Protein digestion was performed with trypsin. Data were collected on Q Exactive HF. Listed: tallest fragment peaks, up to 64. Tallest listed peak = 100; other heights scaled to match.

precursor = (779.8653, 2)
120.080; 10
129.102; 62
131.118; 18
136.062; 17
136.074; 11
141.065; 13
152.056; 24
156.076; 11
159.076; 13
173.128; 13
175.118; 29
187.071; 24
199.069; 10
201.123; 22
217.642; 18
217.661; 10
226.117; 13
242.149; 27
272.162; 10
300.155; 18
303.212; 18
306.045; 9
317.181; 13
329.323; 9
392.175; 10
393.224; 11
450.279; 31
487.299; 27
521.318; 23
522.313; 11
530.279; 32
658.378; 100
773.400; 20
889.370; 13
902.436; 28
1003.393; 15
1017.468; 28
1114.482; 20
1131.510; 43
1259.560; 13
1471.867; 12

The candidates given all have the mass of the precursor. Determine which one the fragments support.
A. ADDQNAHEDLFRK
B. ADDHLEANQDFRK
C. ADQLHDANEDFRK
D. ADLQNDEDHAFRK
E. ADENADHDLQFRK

Option D. How many b and y ions match? 3 for A, 3 for B, 4 for C, 11 for D and 3 for E.

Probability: 99%
Annotated peaks:
120.080  F immonium
129.102  y1-H2O+
159.076  a2+
187.071  b2+
242.149  int LQ
272.162  a3+
300.155  b3+
303.212  y2+
450.279  y3+
521.318  y4+
658.378  y5+
773.400  y6+
902.436  y7+
1017.468  y8+
1114.482  y9-NH3+
1131.510  y9+
1259.560  y10+